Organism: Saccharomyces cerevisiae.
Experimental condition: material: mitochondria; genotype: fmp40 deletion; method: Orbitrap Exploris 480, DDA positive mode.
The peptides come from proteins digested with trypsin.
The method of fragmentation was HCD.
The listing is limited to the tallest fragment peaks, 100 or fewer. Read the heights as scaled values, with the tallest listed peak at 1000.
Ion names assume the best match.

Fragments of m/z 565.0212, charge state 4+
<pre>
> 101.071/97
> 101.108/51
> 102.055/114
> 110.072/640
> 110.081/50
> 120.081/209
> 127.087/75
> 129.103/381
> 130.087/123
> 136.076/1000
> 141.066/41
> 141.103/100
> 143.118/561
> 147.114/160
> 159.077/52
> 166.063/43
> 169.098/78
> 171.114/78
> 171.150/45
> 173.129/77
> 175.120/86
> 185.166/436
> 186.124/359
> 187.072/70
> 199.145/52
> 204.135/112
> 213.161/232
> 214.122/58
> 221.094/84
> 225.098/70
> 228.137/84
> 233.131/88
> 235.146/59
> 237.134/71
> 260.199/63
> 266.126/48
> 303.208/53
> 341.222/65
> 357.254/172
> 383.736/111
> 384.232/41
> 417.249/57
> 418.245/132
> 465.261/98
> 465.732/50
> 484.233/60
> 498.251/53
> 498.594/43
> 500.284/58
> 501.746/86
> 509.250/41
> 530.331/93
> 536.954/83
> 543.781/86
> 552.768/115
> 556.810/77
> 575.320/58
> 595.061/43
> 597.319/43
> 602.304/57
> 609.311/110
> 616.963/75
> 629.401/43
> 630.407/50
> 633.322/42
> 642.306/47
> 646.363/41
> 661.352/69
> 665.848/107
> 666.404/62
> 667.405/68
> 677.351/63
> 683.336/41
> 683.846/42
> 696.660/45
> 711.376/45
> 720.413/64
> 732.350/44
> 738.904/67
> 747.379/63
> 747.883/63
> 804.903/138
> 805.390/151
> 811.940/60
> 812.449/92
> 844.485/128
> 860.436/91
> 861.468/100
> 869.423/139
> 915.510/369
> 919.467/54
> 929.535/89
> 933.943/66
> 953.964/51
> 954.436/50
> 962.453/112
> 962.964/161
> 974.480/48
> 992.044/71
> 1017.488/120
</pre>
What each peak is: 147.114 = y1 | 418.245 = y3 | 484.233 = y7(2+) | 552.768 = y8(2+) | 609.311 = y9(2+) | 665.848 = y10(2+) | 747.379 = y11(2+) | 498.594 = y11(3+) | 804.903 = y12(2+) | 869.423 = y13(2+) | 933.943 = y14(2+) | 962.453 = y15(2+) | 171.114 = b2 | 129.103 = y1-18 | 130.087 = y1-17 | 143.118 = a2 | 101.108 = imm. K | 102.055 = imm. E | 110.072 = imm. H | 136.076 = imm. Y | 747.883 = y11(2+)+i
Proposed peptide: GIYGEEDYILHYDRDDRK
Confidence: 0.99
Mods: none
Chemical formula: C99H145N27O34
Theoretical neutral mass: 2256.0447 Da
Mass error: +4.9 ppm
Explained intensity: 38%
Bonds covered: 12 of 17
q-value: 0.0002
From protein: Putative mitochondrial translation system component PET127 (PET127, P32606)
Position in protein: 501-518
Order not fixed by the main ion series: G1-I2, Y12-D15, D16-R17